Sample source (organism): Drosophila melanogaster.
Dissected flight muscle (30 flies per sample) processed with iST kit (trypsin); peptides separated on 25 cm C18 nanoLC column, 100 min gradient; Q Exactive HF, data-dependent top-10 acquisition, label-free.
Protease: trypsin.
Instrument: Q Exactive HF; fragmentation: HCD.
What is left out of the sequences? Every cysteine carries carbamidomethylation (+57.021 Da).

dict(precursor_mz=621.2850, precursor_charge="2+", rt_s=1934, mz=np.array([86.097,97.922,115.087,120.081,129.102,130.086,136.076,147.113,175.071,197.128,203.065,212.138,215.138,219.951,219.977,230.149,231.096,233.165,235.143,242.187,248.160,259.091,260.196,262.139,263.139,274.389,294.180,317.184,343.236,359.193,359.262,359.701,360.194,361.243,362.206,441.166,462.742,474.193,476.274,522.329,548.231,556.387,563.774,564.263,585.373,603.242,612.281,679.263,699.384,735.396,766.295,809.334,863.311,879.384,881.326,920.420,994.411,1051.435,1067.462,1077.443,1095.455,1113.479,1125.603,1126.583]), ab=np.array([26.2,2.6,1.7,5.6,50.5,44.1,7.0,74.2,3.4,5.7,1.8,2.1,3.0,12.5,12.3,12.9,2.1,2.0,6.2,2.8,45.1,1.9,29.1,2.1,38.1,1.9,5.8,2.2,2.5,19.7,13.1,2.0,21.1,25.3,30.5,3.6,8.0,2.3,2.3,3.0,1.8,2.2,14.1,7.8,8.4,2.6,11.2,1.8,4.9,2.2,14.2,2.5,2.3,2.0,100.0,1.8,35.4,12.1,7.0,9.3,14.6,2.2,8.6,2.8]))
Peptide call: DSDREYDLTK (0.99)
Modifications: none
Precursor mass error: -1.4 ppm
Explained intensity: 65%
Backbone bonds with an ion: 9 of 9
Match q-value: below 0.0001
Precursor neutral mass: 1240.555 Da
Interpreted peaks:
m/z 881.326: b_7
m/z 147.113: y_1
m/z 129.102: y_1-H2O
m/z 248.160: y_2
m/z 130.086: y_1-NH3
m/z 994.411: b_8
m/z 86.097: L/I immonium
m/z 361.243: y_3
m/z 1095.455: b_9
m/z 766.295: b_6
m/z 563.774: y_9^2
m/z 230.149: y_2-H2O
m/z 612.281: parent-H2O^2
m/z 1077.443: b_9-H2O
m/z 462.742: y_7^2
m/z 1067.462: a_9
m/z 136.076: Y immonium
m/z 197.128: internal-LT-H2O
m/z 441.166: b_7^2
m/z 175.071: a_2
m/z 215.138: internal-LT
m/z 603.242: b_5
m/z 343.236: y_3-H2O
m/z 474.193: b_4
m/z 476.274: y_4
m/z 863.311: b_7-H2O
m/z 203.065: b_2
m/z 548.231: b_9^2